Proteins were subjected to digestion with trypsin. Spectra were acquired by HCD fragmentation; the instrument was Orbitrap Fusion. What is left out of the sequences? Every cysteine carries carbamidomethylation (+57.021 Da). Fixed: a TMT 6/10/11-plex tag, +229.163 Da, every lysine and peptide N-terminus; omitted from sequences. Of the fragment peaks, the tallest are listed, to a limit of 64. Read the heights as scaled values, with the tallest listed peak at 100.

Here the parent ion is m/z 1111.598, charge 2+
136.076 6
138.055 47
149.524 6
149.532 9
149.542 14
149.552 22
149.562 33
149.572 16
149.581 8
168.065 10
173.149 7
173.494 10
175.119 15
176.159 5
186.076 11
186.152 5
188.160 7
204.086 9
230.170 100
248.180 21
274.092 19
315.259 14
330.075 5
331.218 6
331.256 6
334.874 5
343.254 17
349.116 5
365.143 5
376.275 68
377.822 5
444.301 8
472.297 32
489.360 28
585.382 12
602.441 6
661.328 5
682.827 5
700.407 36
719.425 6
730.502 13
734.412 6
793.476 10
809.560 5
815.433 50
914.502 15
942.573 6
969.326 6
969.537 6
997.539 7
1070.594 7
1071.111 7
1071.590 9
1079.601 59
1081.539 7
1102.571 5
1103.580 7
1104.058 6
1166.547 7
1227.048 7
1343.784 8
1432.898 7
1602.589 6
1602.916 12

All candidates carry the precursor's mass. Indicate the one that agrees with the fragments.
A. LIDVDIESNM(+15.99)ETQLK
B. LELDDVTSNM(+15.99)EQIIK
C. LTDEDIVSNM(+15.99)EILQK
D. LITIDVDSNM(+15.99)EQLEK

It is B, LELDDVTSNM(+15.99)EQIIK. Number of matched b and y ions: 3 for A, 10 for B, 5 for C and 2 for D.

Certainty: 99%
Explained peaks: 376.275 y1+; 489.360 y2+; 602.441 y3+; 730.502 y4+; 343.254 b1+; 472.297 b2+; 585.382 b3+; 700.407 b4+; 815.433 b5+; 914.502 b6+; 997.539 b7-H2O+; 315.259 a1+; 444.301 a2+; 1079.601 prec-CH4SO++; 349.116 internal SNM(+15.99); 230.170 cleaved tag